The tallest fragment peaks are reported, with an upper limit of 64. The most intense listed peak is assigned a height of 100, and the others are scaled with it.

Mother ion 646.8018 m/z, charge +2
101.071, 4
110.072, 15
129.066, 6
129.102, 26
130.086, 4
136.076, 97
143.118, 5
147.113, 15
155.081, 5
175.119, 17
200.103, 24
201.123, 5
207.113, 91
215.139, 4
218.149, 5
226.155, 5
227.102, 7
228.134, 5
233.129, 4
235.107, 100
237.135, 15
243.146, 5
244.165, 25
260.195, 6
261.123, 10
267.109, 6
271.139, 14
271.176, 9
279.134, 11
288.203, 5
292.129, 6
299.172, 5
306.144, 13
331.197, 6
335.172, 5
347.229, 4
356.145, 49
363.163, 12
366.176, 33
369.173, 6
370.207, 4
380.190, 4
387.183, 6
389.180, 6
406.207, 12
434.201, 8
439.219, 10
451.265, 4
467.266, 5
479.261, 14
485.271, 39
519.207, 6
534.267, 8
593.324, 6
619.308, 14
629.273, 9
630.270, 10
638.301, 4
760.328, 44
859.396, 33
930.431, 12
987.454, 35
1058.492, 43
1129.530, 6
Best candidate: YAAGAVDC[Carbamidomethyl]PGSPK - 99%
Modified residues: carbamidomethylation on C8; Elemental formula: C55H85N15O19S; Error: +1.8 ppm; Intensity explained: 68%; Bonds covered: 10 of 12; Neutral mass: 1291.589 Da; Order not fixed by the main ion series: D7-C8, P9-G10
What each peak is: 235.107 is b2+, 136.076 is imm(Y), 207.113 is a2+, 760.328 is y7+, 1058.492 is y11+, 485.271 is y5+, 987.454 is y10+, 859.396 is y8+, 129.102 is y1-H2O+, 244.165 is y2+, 200.103 is int(AAG), 147.113 is y1+, 271.139 is int(AAGA), 306.144 is b3+, 363.163 is b4+, 406.207 is a5+, 930.431 is y9+, 434.201 is b5+, 1129.530 is y12+, 331.197 is y3+, 129.066 is int(AG), 335.172 is a4+, 228.134 is int(GAV), 299.172 is int(AGAV), 155.081 is int(PG), 226.155 is y2-H2O+, 130.086 is y1-NH3+, 101.071 is int(AG-CO), 370.207 is y4-H2O+

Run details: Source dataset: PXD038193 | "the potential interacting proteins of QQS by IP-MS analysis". The sample under study is from Arabidopsis thaliana. The sample: material: anthers; time: flower stage 12-15; genotype: QQS overexpression (35S:QQS-GFP); extract: anti-GFP immunoprecipitation. Cleavage enzyme: trypsin. Acquisition details: instrument LTQ, fragmentation HCD.